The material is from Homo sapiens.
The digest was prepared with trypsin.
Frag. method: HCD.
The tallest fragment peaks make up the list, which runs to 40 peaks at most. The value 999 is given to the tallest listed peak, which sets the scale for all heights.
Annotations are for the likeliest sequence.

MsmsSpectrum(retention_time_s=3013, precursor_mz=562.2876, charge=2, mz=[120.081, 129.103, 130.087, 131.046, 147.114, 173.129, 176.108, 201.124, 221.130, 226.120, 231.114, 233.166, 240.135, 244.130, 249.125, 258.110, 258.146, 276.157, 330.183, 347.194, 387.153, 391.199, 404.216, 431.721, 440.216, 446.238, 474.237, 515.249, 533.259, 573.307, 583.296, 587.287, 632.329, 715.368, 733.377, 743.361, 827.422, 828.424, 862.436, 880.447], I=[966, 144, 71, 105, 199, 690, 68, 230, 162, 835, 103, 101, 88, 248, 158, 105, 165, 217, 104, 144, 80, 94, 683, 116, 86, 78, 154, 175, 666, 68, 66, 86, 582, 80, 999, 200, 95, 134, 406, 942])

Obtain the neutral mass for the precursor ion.
Result 1122.561 Da; calc: (m/z − 1.00728) × 2.

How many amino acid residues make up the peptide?
Number of residues: 10.

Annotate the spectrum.
147.114 -> y(1) +K, 276.157 -> y(2) +E, 347.194 -> y(3) +A, 404.216 -> y(4) +G, 533.259 -> y(5) +E, 632.329 -> y(6) +V, 733.377 -> y(7) +T, 880.447 -> y(8) +F, 131.046 -> b(1) +[+43.0058]-S, 244.130 -> b(2) +I, 391.199 -> b(3) +F, 129.103 -> y(1)-18, 130.087 -> y(1)-17, 258.146 -> y(2)-18, 515.249 -> y(5)-18, 715.368 -> y(7)-18, 862.436 -> y(8)-18, 431.721 -> y(8)-18(2+), 226.120 -> b(2)-18, 474.237 -> b(4)-18, 573.307 -> b(5)-18, 173.129 -> TV-28 internal, 201.124 -> TV internal, 221.130 -> FT-28 internal, 231.114 -> FT-18 internal, 249.125 -> FT internal, 258.110 -> EGA internal, 387.153 -> EGAE internal, 120.081 -> immonium F

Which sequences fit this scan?
  [+43.0058]-SIFTVEGAEK 0.99